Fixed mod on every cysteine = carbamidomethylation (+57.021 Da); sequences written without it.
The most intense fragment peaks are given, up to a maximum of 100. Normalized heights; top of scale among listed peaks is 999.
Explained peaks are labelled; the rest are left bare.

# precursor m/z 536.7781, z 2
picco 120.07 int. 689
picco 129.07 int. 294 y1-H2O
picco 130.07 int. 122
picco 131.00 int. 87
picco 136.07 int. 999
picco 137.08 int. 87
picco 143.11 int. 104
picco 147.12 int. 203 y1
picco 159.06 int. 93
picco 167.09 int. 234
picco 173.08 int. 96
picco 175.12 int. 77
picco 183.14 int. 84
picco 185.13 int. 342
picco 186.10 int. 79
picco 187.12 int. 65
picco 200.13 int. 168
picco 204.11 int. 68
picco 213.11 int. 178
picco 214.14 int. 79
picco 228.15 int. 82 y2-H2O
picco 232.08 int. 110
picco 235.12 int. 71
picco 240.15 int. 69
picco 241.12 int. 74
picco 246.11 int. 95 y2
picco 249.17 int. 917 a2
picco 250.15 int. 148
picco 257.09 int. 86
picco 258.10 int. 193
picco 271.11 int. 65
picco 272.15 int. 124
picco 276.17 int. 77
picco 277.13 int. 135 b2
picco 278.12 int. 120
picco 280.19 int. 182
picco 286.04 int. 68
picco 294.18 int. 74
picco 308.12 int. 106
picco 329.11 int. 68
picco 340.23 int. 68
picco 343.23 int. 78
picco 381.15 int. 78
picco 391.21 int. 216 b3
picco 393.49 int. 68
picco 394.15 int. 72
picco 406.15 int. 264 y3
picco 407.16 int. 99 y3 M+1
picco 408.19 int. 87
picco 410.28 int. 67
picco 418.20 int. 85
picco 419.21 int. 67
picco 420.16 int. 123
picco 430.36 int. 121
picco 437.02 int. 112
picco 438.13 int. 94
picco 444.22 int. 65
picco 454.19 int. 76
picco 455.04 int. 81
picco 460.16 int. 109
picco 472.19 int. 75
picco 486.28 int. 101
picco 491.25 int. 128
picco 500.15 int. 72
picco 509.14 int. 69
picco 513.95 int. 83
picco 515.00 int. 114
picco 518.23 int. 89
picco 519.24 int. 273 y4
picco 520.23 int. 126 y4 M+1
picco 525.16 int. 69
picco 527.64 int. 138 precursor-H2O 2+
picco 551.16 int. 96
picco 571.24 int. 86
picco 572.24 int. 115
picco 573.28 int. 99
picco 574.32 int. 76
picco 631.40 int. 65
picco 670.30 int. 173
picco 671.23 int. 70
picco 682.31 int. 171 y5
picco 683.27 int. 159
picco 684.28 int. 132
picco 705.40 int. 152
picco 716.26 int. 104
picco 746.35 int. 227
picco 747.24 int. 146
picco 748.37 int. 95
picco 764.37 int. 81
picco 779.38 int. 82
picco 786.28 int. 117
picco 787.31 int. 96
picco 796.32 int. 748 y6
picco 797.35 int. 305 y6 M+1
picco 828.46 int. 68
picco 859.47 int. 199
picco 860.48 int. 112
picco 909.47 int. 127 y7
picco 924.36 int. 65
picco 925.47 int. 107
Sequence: YINYLCVK
Certainty: 99%
Runners-up: nothing close
Molecular formula: C50H77N11O13S
Precursor error: -0.6 ppm
Share of listed intensity explained: 29%

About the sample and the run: The sample was prepared from Plasmodium berghei anka. The sample: strain: ANKA. The fragment scans are low resolution (about ±0.5 m/z).